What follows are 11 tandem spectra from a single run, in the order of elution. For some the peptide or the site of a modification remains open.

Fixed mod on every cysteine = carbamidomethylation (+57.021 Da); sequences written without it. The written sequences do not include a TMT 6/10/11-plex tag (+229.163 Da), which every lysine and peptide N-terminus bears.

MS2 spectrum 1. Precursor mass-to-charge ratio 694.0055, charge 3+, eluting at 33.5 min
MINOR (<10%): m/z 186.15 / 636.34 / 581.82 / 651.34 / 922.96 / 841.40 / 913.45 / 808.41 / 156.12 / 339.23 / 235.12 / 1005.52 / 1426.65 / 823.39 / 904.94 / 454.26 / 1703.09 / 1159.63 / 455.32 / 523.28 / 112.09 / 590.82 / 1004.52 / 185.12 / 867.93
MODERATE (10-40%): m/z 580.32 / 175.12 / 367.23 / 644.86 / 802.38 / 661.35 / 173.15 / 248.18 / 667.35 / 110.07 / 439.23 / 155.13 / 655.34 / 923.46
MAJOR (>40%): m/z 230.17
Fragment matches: y1+ at 175.12, y3+ at 439.23, y6+ at 802.38, y7+ at 1159.63, y7++ at 580.32, b1+ at 367.23, b2+ at 454.26, y12-H3PO4++ at 808.41, b3-H3PO4+ at 523.28, b6-H3PO4+ at 823.39, b7-H3PO4++ at 590.82, a1+ at 339.23, precursor-H3PO4+++ at 661.35, H immonium at 110.07, R-NH3 immonium at 112.09, intact tag at 230.17
Sequence: HSS(ph)GQDKPHETYR
Confidence: 95%
Elemental formula: C80[13C]8H137N24[15N]2O30P
Explained intensity: 57%
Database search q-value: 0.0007

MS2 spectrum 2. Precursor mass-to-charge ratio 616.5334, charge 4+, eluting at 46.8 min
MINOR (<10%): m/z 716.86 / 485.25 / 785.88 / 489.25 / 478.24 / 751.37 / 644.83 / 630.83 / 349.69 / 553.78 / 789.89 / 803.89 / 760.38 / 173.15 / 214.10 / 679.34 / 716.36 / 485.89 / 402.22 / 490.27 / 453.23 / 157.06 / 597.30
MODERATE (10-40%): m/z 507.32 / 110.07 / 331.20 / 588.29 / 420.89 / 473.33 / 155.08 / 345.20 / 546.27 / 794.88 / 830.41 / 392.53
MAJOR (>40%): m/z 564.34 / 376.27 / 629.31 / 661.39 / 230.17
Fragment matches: y1+ at 376.27, y2+ at 507.32, y3+ at 564.34, y4+ at 661.39, y4++ at 331.20, b1+ at 345.20, b2+ at 402.22, b3+ at 489.25, b4+ at 546.27, b5-H3PO4+ at 629.31, b8-H3PO4++ at 485.25, b9-H3PO4++ at 553.78, b10-H3PO4++ at 597.30, int PG at 155.08, H immonium at 110.07, intact tag at 230.17
Sequence: DGSGT(ph)PSRHSLSGSS(ph)PGMK
Confidence: 50%
Competing matches: DGSGT(ph)PSRHSLS(ph)GSSPGMK, 20%; DGSGT(ph)PSRHSLSGS(ph)SPGMK, 15%

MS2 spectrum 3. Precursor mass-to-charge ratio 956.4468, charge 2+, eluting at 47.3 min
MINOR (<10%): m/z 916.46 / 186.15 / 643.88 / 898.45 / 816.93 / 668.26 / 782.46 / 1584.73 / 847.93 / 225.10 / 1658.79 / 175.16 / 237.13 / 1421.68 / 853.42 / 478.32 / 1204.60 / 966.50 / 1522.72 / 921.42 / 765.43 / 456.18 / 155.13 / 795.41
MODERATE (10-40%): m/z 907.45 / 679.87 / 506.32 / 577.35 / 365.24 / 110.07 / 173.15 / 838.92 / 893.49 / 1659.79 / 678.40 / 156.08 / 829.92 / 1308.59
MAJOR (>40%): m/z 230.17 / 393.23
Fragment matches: y1+ at 156.08, y12++ at 668.26, b1+ at 393.23, b2+ at 506.32, b3+ at 577.35, b4+ at 678.40, b5+ at 765.43, b6+ at 893.49, b10++ at 679.87, b13++ at 795.41, y2-H3PO4+ at 225.10, y5-H3PO4+ at 456.18, y9-H3PO4+ at 921.42, y13-H3PO4+ at 1308.59, y14-H3PO4+ at 1421.68, b14-H3PO4++ at 829.92, a1+ at 365.24, a2+ at 478.32, precursor-H3PO4++ at 907.45, H immonium at 110.07, intact tag at 230.17
Sequence: YLATSQPRPDSSGS(ph)H
Confidence: 90%
Competing matches: YLATSQPRPDS(ph)SGSH, 5%
Elemental formula: C75[13C]4H124N22[15N]O30P
Explained intensity: 72%

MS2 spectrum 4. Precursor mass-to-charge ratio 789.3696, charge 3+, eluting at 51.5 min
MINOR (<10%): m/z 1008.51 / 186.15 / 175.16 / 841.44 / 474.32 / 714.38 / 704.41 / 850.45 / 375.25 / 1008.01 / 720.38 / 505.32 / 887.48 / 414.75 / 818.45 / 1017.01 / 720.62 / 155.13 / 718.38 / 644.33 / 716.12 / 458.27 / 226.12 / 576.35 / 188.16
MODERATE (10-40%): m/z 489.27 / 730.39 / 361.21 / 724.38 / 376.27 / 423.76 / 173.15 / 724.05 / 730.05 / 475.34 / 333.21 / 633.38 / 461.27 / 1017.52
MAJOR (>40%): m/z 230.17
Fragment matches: y1+ at 376.27, y2+ at 505.32, y3+ at 576.35, y4+ at 633.38, y5+ at 704.41, y6+ at 818.45, b1+ at 361.21, b2+ at 489.27, b4+ at 714.38, y7-H3PO4+ at 887.48, a1+ at 333.21, a2+ at 461.27, intact tag at 230.17
Sequence: MQPQS(ph)SGSLRS(ph)NAGAEK
Confidence: 30%
Competing matches: MQPQSS(ph)GSLRS(ph)NAGAEK, 30%; MQPQSSGS(ph)LRS(ph)NAGAEK, 15%; MQPQS(ph)S(ph)GSLRSNAGAEK, 10%

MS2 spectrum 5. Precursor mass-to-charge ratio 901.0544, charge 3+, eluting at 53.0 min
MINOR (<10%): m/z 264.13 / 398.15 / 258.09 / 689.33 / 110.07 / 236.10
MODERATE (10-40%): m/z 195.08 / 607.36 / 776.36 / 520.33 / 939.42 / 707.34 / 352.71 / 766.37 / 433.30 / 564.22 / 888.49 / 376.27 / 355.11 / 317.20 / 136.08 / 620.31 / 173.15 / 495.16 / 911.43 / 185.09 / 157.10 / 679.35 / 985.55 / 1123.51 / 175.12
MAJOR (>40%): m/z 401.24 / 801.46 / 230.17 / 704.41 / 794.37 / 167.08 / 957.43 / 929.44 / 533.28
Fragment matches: y1+ at 376.27, y2+ at 433.30, y3+ at 520.33, y4+ at 607.36, y5+ at 704.41, y5++ at 352.71, y6+ at 801.46, y6++ at 401.24, y7+ at 888.49, y8+ at 985.55, b1+ at 317.20, b3+ at 533.28, b4+ at 620.31, b5+ at 707.34, b6+ at 794.37, b7+ at 957.43, b5-H2O+ at 689.33, b6-H2O+ at 776.36, b7-H2O+ at 939.42, b9-H3PO4+ at 1123.51, a5+ at 679.35, a6+ at 766.37, a7+ at 929.44, int PS-CO at 157.10, int PS-H2O at 167.08, int PS at 185.09, int PC at 258.09, Y immonium at 136.08, intact tag at 230.17
Sequence: STDSSSYPS(ph)PCAS(ph)PSPPSSGK
Confidence: 98%
Elemental formula: C101[13C]8H173N25[15N]2O46P2S
Explained intensity: 86%
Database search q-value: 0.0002

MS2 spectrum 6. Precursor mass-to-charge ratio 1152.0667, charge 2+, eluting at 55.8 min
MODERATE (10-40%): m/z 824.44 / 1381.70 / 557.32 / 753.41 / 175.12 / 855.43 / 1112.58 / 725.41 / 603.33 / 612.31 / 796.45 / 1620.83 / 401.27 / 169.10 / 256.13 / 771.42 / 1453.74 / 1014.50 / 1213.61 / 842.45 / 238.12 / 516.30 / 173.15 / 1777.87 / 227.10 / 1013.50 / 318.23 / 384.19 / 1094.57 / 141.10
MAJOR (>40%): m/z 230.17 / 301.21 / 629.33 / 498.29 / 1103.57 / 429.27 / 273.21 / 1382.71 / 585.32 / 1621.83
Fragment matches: y1+ at 175.12, y6+ at 629.33, y8+ at 855.43, y10+ at 1013.50, y12+ at 1213.61, y14+ at 1381.70, y17+ at 1620.83, b1+ at 301.21, b2+ at 429.27, b3+ at 516.30, y6-NH3+ at 612.31, b3-H2O+ at 498.29, b4-H3PO4+ at 585.32, b6-H3PO4+ at 753.41, b7-H3PO4+ at 824.44, a1+ at 273.21, a2+ at 401.27, int PA-CO at 141.10, int PA at 169.10, int PE at 227.10, int PAS-H2O at 238.12, int PAS at 256.13, int PASQ at 384.19, intact tag at 230.17, y10+ isotope at 1014.50, y14+ isotope at 1382.71
Sequence: AQSS(ph)PAAPASLSAPEPASQAR
Confidence: 95%
Elemental formula: C91[13C]4H157N27[15N]O36P
Explained intensity: 74%
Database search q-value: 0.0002

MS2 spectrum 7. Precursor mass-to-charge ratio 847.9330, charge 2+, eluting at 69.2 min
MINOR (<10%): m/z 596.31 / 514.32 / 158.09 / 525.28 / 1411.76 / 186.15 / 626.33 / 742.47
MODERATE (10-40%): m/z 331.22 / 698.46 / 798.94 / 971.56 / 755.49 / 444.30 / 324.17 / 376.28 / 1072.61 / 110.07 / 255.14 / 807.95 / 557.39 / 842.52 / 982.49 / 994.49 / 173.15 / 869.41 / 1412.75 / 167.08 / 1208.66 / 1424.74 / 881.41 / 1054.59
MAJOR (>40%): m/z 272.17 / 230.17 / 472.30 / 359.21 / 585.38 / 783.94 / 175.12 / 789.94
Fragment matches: y1+ at 175.12, y2+ at 272.17, b1+ at 359.21, b2+ at 472.30, b3+ at 585.38, b4+ at 698.46, b5+ at 755.49, b6+ at 842.52, b7+ at 971.56, b8+ at 1072.61, y1-NH3+ at 158.09, y2-NH3+ at 255.14, y5-H3PO4+ at 525.28, y6-H3PO4+ at 626.33, b8-H2O+ at 1054.59, a1+ at 331.22, a2+ at 444.30, a3+ at 557.39, precursor-H3PO4++ at 798.94, intact tag at 230.17
Sequence: ELILGSETPSS(ph)PR
Confidence: 85%
Competing matches: ELILGSETPS(ph)SPR, 10%
Elemental formula: C67[13C]4H121N17[15N]O27P
Explained intensity: 71%
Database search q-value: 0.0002

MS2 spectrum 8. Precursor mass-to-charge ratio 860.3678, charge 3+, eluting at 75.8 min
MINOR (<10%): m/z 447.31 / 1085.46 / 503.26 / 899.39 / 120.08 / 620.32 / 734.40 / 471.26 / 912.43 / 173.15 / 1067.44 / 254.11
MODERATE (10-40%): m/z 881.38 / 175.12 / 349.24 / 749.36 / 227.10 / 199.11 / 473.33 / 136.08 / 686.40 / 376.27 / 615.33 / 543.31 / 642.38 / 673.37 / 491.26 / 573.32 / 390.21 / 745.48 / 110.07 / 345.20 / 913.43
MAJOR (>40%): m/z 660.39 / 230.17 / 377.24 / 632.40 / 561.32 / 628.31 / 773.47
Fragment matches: y1+ at 175.12, y3+ at 390.21, y4+ at 491.26, y5+ at 628.31, b1+ at 377.24, b3+ at 561.32, b4+ at 660.39, b5+ at 773.47, y8-H3PO4+ at 899.39, y10-H3PO4+ at 1085.46, b3-H2O+ at 543.31, b4-H2O+ at 642.38, a1+ at 349.24, a4+ at 632.40, a5+ at 745.48, int PE-CO at 199.11, int PE at 227.10, H immonium at 110.07, F immonium at 120.08, intact tag at 230.17
Sequence: FPSVIPETS(ph)EGESS(ph)DHTTNR
Confidence: 25%
Competing matches: FPSVIPETS(ph)EGES(ph)SDHTTNR, 25%; FPSVIPET(ph)SEGESS(ph)DHTTNR, 20%; FPSVIPET(ph)SEGES(ph)SDHTTNR, 20%

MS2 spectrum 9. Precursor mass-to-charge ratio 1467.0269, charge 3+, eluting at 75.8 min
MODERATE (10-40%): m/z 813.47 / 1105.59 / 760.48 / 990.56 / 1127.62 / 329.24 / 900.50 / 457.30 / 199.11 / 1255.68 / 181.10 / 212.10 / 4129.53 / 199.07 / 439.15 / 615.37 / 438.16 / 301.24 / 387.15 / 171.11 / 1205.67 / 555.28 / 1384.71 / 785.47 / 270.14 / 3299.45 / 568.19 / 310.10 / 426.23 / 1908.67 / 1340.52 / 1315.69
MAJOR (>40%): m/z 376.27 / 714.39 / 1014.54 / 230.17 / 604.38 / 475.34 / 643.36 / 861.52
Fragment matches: y1+ at 376.27, y2+ at 475.34, y3+ at 604.38, y5+ at 760.48, y6+ at 861.52, y7+ at 990.56, y8+ at 1105.59, b1+ at 329.24, b2+ at 457.30, b4+ at 643.36, b5+ at 714.39, b6+ at 813.47, b7+ at 900.50, b8+ at 1014.54, b9+ at 1127.62, b10+ at 1255.68, b11+ at 1384.71, y10-H2O+ at 1315.69, a1+ at 301.24, a4+ at 615.37, a6+ at 785.47, int AV at 171.11, int PT-H2O at 181.10, int PT at 199.11, int QEE at 387.15, int PTVQ at 426.23, int PTVQE at 555.28, intact tag at 230.17
Sequence: VQGEAVSNIQENTQT(ph)PTVQEESEEEEVDETGVEVK
Confidence: 50%
Competing matches: VQGEAVSNIQENTQTPTVQEES(ph)EEEEVDETGVEVK, 20%; VQGEAVSNIQENT(ph)QTPTVQEESEEEEVDETGVEVK, 15%; VQGEAVSNIQENTQTPT(ph)VQEESEEEEVDETGVEVK, 10%

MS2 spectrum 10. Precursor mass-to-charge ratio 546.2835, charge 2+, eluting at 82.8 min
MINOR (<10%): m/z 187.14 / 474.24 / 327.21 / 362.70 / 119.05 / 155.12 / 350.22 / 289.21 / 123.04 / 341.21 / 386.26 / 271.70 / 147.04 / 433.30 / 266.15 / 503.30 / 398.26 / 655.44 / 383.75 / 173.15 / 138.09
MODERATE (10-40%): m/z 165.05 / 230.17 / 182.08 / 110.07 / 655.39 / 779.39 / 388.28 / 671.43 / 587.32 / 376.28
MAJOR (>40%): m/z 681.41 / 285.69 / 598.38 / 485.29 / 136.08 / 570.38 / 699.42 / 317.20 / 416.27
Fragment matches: y1+ at 182.08, b1+ at 317.20, b2+ at 416.27, b2-H2O+ at 398.26, b3-H3PO4+ at 485.29, b4-H3PO4+ at 598.38, b5-H3PO4+ at 699.42, b5-H2O+ at 779.39, a1+ at 289.21, a2+ at 388.28, Y immonium at 136.08, intact tag at 230.17
Sequence: SVS(ph)LTIY
Confidence: 70%
Competing matches: SVSLT(ph)IY, 25%

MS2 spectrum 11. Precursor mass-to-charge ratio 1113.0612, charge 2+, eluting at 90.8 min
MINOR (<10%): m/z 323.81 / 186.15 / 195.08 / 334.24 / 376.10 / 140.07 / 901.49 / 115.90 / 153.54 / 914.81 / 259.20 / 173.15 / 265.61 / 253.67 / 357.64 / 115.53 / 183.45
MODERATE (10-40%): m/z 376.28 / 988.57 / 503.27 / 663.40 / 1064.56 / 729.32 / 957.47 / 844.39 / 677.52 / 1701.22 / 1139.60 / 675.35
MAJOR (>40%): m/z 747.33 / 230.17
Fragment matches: y1+ at 376.28, y3+ at 663.40, y6+ at 988.57, b3+ at 503.27, b5+ at 747.33, b6+ at 844.39, b7+ at 957.47, b5-H2O+ at 729.32, a1+ at 259.20, intact tag at 230.17
Sequence: GSEEDPLLS(ph)PVETWK
Confidence: 99%
Elemental formula: C91[13C]8H156N19[15N]2O34P
Explained intensity: 61%
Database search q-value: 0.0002

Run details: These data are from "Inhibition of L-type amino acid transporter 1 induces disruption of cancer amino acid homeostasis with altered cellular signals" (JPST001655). Organism: Homo sapiens. Experimental condition: material: biliary tract cancer cells; strain: KKU-100; time: 15 min; extract: Fe(III)-IMAC phosphopeptide enrichment. Protease used: trypsin. Analysis was carried out on Q Exactive.